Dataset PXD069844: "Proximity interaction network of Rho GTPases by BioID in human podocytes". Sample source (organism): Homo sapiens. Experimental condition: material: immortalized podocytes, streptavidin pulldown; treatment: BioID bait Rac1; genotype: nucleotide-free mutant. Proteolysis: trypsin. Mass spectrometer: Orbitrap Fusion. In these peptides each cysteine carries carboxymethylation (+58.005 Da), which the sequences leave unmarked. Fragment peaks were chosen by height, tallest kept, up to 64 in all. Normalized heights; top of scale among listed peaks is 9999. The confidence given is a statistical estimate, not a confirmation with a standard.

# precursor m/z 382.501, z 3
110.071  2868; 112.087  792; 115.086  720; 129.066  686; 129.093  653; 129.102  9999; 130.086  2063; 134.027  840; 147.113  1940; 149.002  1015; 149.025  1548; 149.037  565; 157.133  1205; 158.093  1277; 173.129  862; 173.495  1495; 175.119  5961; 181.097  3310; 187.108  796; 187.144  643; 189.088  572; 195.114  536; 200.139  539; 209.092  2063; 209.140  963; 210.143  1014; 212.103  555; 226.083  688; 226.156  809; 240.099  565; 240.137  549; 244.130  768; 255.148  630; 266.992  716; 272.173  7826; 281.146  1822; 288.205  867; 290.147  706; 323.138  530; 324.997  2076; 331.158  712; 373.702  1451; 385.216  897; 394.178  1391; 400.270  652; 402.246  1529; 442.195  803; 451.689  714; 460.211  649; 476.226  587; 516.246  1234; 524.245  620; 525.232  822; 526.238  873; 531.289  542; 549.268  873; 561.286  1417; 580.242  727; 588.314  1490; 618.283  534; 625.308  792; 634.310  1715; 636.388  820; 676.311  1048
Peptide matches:
  EPNEDCKPR [0.99]
Modifications: only the fixed ones
Formula: C45H72N14O19S
Calculated monoisotopic mass: 1144.4819 Da
Matched intensity: 30%
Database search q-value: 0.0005
Explained peaks:
110.071  2868 (?); 112.087  792 (imm(R-NH3)); 115.086  720 (?); 129.066  686 (?); 129.093  653 (?); 129.102  9999 (?); 130.086  2063 (?); 134.027  840 (?); 147.113  1940 (?); 149.002  1015 (?); 149.025  1548 (?); 149.037  565 (?); 157.133  1205 (?); 158.093  1277 (y1-NH3); 173.129  862 (?); 173.495  1495 (?); 175.119  5961 (y1); 181.097  3310 (?); 187.108  796 (?); 187.144  643 (?); 189.088  572 (?); 195.114  536 (?); 200.139  539 (?); 209.092  2063 (b2-H2O); 209.140  963 (?); 210.143  1014 (?); 212.103  555 (?); 226.083  688 (?); 226.156  809 (?); 240.099  565 (?); 240.137  549 (?); 244.130  768 (?); 255.148  630 (y2-NH3); 266.992  716 (?); 272.173  7826 (y2); 281.146  1822 (y4²⁺); 288.205  867 (?); 290.147  706 (?); 323.138  530 (b3-H2O); 324.997  2076 (?); 331.158  712 (?); 373.702  1451 (?); 385.216  897 (?); 394.178  1391 (y6-H2O²⁺); 400.270  652 (y3); 402.246  1529 (?); 442.195  803 (?); 451.689  714 (y7-NH3²⁺); 460.211  649 (?); 476.226  587 (?); 516.246  1234 (?); 524.245  620 (?); 525.232  822 (?); 526.238  873 (?); 531.289  542 (?); 549.268  873 (?); 561.286  1417 (y4); 580.242  727 (?); 588.314  1490 (?); 618.283  534 (?); 625.308  792 (?); 634.310  1715 (?); 636.388  820 (?); 676.311  1048 (y5)